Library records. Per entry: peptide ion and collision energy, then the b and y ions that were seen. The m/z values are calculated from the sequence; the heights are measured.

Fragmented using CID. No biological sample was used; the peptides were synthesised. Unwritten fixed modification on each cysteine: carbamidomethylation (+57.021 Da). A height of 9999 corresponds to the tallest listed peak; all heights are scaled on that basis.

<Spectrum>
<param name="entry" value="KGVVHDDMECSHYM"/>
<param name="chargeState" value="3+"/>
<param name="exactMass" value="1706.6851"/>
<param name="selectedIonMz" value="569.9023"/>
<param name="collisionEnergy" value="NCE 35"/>
<m_z>186.1237 261.1634 269.1099 285.1921 313.1216 318.6768 349.1253 376.1903 384.2605 413.6465 441.7105 450.1806 479.1668 506.2318 521.3195 536.6803 537.2126 586.2472 594.1937 629.7632 636.3464 662.7232 697.2432 698.2927 712.2574 751.3734 761.7916 779.8243 790.3024 826.2858 882.4138 957.3263 1011.4564 1072.3533 1171.4871 1187.3802 1258.5190 1324.4391</m_z>
<intensity>27 420 44 123 1566 589 328 2412 446 174 1423 443 367 2179 889 252 1109 508 159 430 161 1077 2732 5717 557 433 862 1609 9999 2021 303 1382 173 760 65 505 114 42</intensity>
<annotation>"b2" "b5++" "y4++" "b3" "y2" "b6++" "y5++" "b7++" "b4" "y6++" "b8++" "y3" "y7++" "b9++" "b5" "y8++" "y4" "b10++" "y9++" "b11++" "b6" "y10++" "y5" "b12++" "y11++" "b7" "y12++" "b13++" "y13++" "y6" "b8" "y7" "b9" "y8" "b10" "y9" "b11" "y10"</annotation>
</Spectrum>

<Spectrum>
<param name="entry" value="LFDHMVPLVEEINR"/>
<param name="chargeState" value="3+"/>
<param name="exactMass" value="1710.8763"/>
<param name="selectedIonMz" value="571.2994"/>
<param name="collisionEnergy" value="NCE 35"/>
<m_z>175.1190 257.1264 261.1598 266.1479 289.1619 330.6692 372.1809 376.1867 380.2034 402.2459 420.7073 436.7455 477.2493 485.2718 513.2456 526.7835 531.2885 591.3048 600.3263 644.2861 655.8261 660.3311 712.3682 726.3692 743.3545 759.3995 769.3896 799.9034 840.4073 872.4836 953.4913 969.5364 1052.5597 1068.6047 1181.6023 1310.6449</m_z>
<intensity>260 111 361 159 1943 1188 368 183 2563 4116 1119 223 6503 7734 2519 9496 5727 4538 341 419 6410 9999 1697 491 5156 2605 924 414 128 482 5849 365 2163 74 153 126</intensity>
<annotation>"y1" "b4++" "b2" "y4++" "y2" "y5++" "b6++" "b3" "y6++" "y3" "b7++" "y7++" "b8++" "y8++" "b4" "b9++" "y4" "b10++" "y10++" "b5" "b11++" "y5" "b12++" "y12++" "b6" "y6" "b13++" "y13++" "b7" "y7" "b8" "y8" "b9" "y9" "b10" "b11"</annotation>
</Spectrum>

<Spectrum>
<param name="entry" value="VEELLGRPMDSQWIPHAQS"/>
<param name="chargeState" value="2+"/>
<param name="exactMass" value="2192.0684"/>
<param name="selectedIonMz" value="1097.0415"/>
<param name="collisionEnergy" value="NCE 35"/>
<m_z>358.1609 442.2045 471.2449 513.2761 539.2573 584.3290 614.3055 650.2930 652.3413 678.3348 771.3745 776.8699 797.4516 805.3806 838.4206 861.9227 876.4429 894.5043 918.4647 944.9724 966.4792 980.4909 982.9860 1025.5448 1044.5201 1047.5073 1053.5112 1140.5718 1168.5382 1227.6038 1299.5786 1355.6624 1396.6315 1541.7417 1552.7325 1609.7540 1654.8258 1722.8380 1751.8785 1888.9374 1959.9745 1964.9647</m_z>
<intensity>7 190 65 13 2717 49 8 40 223 15 130 24 367 93 176 38 50 31 136 898 277 1297 333 171 1828 67 1360 2220 111 77 3 303 350 670 56 232 9999 64 61 49 8 8</intensity>
<annotation>"b3" "y4" "b4" "b9++" "y5" "b5" "b11++" "y11++" "y6" "b12++" "b13++" "y13++" "b7" "y14++" "y7" "y15++" "b15++" "b8" "y16++" "b16++" "y8" "b17++" "y17++" "b9" "b18++" "y18++" "y9" "b10" "y10" "b11" "y11" "b12" "y12" "b13" "y13" "y14" "b14" "y15" "b15" "b16" "b17" "y17"</annotation>
</Spectrum>

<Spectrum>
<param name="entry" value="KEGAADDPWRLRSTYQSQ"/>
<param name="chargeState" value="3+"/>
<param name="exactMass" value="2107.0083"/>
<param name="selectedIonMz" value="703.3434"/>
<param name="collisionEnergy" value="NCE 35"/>
<m_z>229.1239 234.1084 258.1448 315.1663 344.1508 362.1670 386.2034 435.2092 457.2405 525.2303 563.7675 572.2675 620.3094 626.2780 687.2944 698.3600 711.3679 713.3101 768.8813 784.3472 792.3999 826.3948 861.9133 869.4112 897.4319 925.9426 937.9608 981.4769 982.4952 990.4639 1126.5276 1138.5963 1239.6117 1421.7284</m_z>
<intensity>13 163 336 168 107 207 114 75 216 95 173 1440 722 260 6108 22 8207 274 4533 270 144 593 1323 327 536 7367 517 4685 1263 9999 43 70 6 16</intensity>
<annotation>"b5++" "y2" "b2" "b3" "b7++" "y3" "b4" "y7++" "b5" "y4" "b10++" "b6" "b11++" "y5" "b7" "b12++" "y11++" "y6" "y12++" "b8" "b14++" "y13++" "y14++" "y7" "y15++" "y16++" "b16++" "b17++" "y8" "y17++" "b10" "y9" "b11" "y11"</annotation>
</Spectrum>